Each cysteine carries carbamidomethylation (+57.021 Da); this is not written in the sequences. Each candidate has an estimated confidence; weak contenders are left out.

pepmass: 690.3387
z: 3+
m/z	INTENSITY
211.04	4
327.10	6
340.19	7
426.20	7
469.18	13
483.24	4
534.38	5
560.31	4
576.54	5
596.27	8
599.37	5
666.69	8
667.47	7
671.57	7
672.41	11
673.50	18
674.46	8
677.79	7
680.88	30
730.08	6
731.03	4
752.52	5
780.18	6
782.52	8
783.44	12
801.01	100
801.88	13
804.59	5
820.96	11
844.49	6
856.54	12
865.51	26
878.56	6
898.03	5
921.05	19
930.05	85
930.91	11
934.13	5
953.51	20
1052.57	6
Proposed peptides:
#1 [Delta:H(2)C(2)]-ALEEPAVDM[Oxidation]LHTVTDMVR, probability 30%
#2 [Delta:H(2)C(2)]-ALEEPAVDMLHTVTDM[Oxidation]VR, probability 5%
The peaks do not settle the modification site.
Observed mass: 2067.994 Da
Annotated peaks (first sequence):
211.04 b2
340.19 b3
469.18 b4
534.38 y14^3
752.52 y13^2
801.01 y14^2
856.54 y15-H2O^2
865.51 y15^2
921.05 y16-H2O^2
930.05 y16^2

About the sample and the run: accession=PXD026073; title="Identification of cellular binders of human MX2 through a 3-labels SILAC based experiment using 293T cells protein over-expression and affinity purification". The sample was taken from Homo sapiens. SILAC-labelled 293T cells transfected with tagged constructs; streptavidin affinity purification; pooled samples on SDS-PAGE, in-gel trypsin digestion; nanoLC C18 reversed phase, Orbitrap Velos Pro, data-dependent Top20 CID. Sample details: strain: 293T; material: cell lysate; extract: streptavidin affinity purification. Peptides were produced with trypsin as the protease. Instrument: LTQ Orbitrap Velos. The fragment scans are low resolution (about ±0.5 m/z).